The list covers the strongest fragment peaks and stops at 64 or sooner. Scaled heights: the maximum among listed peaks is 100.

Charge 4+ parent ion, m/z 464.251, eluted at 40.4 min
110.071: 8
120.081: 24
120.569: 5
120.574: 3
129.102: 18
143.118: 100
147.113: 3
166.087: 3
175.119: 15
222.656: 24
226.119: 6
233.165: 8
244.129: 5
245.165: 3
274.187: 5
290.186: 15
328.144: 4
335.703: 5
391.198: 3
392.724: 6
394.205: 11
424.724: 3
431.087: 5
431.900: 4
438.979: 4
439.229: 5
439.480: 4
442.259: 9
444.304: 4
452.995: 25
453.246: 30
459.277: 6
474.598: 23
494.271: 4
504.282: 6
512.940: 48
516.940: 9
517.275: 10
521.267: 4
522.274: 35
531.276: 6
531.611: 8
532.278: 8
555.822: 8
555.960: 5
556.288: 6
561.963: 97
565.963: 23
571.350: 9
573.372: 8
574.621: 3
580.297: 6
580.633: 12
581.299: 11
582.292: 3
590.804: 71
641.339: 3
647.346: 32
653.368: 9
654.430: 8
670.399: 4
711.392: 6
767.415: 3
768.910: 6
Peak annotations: 175.119 -> y1 +R, 444.304 -> y3 +IR, 222.656 -> y3 2+, 670.399 -> y5 +PE, 335.703 -> y5 2+, 392.724 -> y6 2+ +N, 442.259 -> y7 2+ +V, 522.274 -> y8 2+ +C[Carbamidomethyl], 590.804 -> y9 2+ +H, 394.205 -> y9 3+, 647.346 -> y10 2+ +I, 431.900 -> y10 3+, 711.392 -> y11 2+ +K, 474.598 -> y11 3+, 768.910 -> y12 2+ +D, 512.940 -> y12 3+, 561.963 -> y13 3+ +F, 653.368 -> y5-NH3, 767.415 -> y6-NH3, 582.292 -> y9-NH3 2+, 143.118 -> a1, 290.186 -> a2, 244.129 -> internal DK, 391.198 -> internal FDK, 494.271 -> internal DKIH, 504.282 -> internal FDKI, 110.071 -> immonium H, 120.081 -> immonium F
Best candidate: [Carbamidomethyl]-LFDKIHC[Carbamidomethyl]VNPEIRR
Estimated probability: 0.75
Lower-ranked matches: LFD[Carbamidomethyl]KIHC[Carbamidomethyl]VNPEIRR, probability 0.05

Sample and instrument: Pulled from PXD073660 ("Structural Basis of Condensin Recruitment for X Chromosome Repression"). Organism: Caenorhabditis elegans. Experimental condition: treatment: BS3 cross-linking; dose: 0.5 mM BS3; extract: in-gel trypsin digest of cross-linked bands. Digested with trypsin. Acquisition was done on Orbitrap Ascend.